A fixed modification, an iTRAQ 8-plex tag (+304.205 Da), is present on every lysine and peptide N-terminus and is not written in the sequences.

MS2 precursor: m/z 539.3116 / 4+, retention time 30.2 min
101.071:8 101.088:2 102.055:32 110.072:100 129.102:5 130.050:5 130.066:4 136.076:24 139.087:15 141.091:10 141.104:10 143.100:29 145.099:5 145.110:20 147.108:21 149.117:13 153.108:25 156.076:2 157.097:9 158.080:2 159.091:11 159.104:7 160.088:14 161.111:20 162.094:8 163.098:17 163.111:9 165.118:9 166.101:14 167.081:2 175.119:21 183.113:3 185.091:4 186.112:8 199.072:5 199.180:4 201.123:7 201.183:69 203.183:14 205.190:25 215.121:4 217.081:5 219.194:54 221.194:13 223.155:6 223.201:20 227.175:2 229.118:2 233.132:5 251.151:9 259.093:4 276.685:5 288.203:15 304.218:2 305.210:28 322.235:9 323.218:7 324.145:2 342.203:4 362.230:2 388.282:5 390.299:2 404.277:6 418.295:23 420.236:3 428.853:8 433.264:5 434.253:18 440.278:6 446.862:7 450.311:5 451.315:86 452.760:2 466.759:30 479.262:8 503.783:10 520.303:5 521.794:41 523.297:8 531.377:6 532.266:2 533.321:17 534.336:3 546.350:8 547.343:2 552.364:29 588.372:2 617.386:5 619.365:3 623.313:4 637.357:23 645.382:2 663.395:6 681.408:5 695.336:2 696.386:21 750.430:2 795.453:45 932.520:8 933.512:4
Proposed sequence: EVYVHILDLSETK
Match probability: 99%
Monoisotopic mass: 2153.2193 Da
Precursor error: -1.0 ppm
Bonds covered: 10 of 12
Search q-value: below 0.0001
Protein: Dehydrogenase/reductase 12-like a (A0A3Q1EZH8)
Protein positions: 92-104
Organism: Acanthochromis polyacanthus
Fragment ions: 451.315 -> y1, 552.364 -> y2, 276.685 -> y2++, 681.408 -> y3, 434.253 -> b1, 533.321 -> b2, 696.386 -> b3, 795.453 -> b4, 932.520 -> b5, 466.759 -> b5++, 523.297 -> b6++, 637.357 -> b8++, 663.395 -> y3-H2O, 750.430 -> y4-H2O, 342.203 -> int(ILD), 479.262 -> int(HILD), 102.055 -> E immonium, 110.072 -> H immonium, 136.076 -> Y immonium, 305.210 -> intact tag

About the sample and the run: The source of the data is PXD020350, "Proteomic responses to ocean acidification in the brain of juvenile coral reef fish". The sample is from Acanthochromis polyacanthus. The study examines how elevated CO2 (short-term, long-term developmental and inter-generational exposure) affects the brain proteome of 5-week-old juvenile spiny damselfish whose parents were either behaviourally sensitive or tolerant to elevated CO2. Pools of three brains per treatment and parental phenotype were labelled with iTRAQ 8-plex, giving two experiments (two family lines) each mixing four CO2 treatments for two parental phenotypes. The sample: material: whole brain; time: juvenile, 5 weeks old; extract: protein, tryptic peptides, SCX fractionated; mixed channels: control and elevated CO2 (short-term, long-term, inter-generational) for sensitive and tolerant parental phenotypes. Protease used: trypsin. Note that the instrument was Q Exactive HF.